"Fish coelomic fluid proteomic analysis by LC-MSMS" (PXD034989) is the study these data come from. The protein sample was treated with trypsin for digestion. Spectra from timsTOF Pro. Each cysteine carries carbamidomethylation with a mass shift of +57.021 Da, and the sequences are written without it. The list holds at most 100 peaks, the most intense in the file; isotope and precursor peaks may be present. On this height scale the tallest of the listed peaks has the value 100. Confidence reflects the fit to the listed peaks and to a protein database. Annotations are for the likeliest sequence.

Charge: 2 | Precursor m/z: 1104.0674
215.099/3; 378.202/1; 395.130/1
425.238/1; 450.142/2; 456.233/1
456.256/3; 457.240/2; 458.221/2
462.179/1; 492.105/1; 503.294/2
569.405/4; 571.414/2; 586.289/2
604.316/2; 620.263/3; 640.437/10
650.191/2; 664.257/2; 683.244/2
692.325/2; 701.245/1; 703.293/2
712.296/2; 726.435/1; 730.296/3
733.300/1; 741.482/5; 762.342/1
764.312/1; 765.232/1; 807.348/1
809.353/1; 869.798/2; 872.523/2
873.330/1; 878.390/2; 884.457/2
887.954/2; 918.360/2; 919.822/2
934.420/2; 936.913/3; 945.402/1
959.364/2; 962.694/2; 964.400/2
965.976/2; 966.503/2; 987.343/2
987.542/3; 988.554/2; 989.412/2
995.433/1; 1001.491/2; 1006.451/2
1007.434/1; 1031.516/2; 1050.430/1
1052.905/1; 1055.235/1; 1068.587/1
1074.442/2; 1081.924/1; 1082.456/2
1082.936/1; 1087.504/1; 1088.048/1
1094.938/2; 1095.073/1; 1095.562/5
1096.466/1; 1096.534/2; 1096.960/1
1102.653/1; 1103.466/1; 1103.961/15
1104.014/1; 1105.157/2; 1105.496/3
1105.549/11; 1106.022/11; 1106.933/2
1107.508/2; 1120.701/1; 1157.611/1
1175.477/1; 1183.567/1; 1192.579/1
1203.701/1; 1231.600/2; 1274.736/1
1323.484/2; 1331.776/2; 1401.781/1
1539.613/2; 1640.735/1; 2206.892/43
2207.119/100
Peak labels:
ion	m/z
p	2207.119
y6	640.437
y7	741.482
p-NH3 2+	1095.562
y5	569.405
y9	987.542
y9 iso1	988.554
b8	878.390
b10-NH3	989.412
b10	1006.451
b11	1107.508
y19 2+	965.976
y8	872.523
b7	807.348
p-H2O 2+	1095.073
b3	378.202
Top candidate: YITGENEAGATIDMTAPVLIK (fairly high)
Theoretical neutral mass: 2206.1191 Da; Matched intensity: 41%; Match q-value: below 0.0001; Measured neutral mass: 2206.120 Da